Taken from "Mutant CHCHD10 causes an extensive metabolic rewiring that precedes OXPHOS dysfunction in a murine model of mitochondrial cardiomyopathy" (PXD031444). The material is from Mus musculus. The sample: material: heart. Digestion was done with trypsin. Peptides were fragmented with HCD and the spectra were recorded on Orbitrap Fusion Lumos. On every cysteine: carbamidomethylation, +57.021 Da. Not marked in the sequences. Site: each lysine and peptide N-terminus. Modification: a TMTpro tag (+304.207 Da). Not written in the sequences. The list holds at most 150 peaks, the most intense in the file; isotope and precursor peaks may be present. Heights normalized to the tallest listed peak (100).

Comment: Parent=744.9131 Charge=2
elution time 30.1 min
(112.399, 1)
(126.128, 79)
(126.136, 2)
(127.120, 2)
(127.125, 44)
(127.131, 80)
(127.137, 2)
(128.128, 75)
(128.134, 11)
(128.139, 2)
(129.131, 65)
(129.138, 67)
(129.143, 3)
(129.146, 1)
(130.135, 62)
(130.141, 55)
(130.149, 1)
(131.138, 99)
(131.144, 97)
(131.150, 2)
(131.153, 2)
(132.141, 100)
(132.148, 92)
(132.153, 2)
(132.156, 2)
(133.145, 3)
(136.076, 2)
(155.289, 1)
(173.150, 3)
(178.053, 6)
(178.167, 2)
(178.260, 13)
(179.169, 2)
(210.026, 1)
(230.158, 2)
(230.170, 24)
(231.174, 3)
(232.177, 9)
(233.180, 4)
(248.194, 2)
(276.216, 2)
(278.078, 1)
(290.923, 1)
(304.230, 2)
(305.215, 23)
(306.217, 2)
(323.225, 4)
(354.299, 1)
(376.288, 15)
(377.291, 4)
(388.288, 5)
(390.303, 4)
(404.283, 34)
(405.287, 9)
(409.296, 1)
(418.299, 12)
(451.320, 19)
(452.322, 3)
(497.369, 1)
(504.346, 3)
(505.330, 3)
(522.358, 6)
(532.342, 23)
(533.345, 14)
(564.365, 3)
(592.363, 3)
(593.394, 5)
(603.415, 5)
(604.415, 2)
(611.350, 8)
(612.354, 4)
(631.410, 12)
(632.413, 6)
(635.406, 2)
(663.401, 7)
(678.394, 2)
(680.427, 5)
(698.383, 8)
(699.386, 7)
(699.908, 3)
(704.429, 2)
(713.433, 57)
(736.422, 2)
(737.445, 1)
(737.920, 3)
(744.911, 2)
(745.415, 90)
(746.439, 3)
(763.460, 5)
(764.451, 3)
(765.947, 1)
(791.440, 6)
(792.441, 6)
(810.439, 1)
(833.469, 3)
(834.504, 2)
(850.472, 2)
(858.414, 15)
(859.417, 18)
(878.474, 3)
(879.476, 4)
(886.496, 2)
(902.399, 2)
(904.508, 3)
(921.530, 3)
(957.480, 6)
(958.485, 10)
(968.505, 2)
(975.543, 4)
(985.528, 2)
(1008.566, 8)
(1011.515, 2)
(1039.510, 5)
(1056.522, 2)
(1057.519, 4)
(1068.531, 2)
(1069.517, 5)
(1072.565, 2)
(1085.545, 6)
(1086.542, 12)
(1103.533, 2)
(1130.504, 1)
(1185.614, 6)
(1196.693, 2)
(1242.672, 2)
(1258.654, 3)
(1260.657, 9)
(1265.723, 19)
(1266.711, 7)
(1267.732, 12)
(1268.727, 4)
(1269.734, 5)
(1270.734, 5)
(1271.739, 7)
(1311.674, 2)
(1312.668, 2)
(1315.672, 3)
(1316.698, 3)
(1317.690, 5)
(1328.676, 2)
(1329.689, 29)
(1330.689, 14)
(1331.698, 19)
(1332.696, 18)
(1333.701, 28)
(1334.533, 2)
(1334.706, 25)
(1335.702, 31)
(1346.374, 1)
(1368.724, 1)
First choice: VQVCSCK (almost certain, 99%)
Modifications: only the fixed ones; Molecular formula: C50[13C]14H111N13[15N]4O18S2; Intensity explained: 64%; Bond coverage: 6 of 6; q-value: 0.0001; Order not fixed by the main ion series: none
Annotated peaks: y1 451.32 | y2 611.35 | y3 698.38 | y4 858.41 | y5 957.48 | y6 1085.55 | b1 404.28 | b2 532.34 | b3 631.41 | b4 791.44 | b5 878.47 | a1 376.29 | a2 504.35 | a3 603.42 | a5 850.47 | p²⁺ 744.91 | tag ion 305.22 | tag reporter 126.13 | tag reporter 126.14 | tag reporter 127.12 | tag reporter 127.13 | tag reporter 127.13 | tag reporter 127.14 | tag reporter 128.13 | tag reporter 128.13 | tag reporter 128.14 | tag reporter 129.13 | tag reporter 129.14 | tag reporter 129.14 | tag reporter 129.15 | tag reporter 130.14 | tag reporter 130.14 | tag reporter 131.14 | tag reporter 131.14 | tag reporter 131.15 | tag reporter 132.14 | tag reporter 132.15 | tag reporter 132.15 | tag reporter 133.15 | tag ion+i 306.22 | a1+i 377.29 | b1+i 405.29 | y1+i 452.32 | b2+i 533.35 | a3+i 604.42 | y2+i 612.35 | b3+i 632.41 | y3+i 699.39 | b4+i 792.44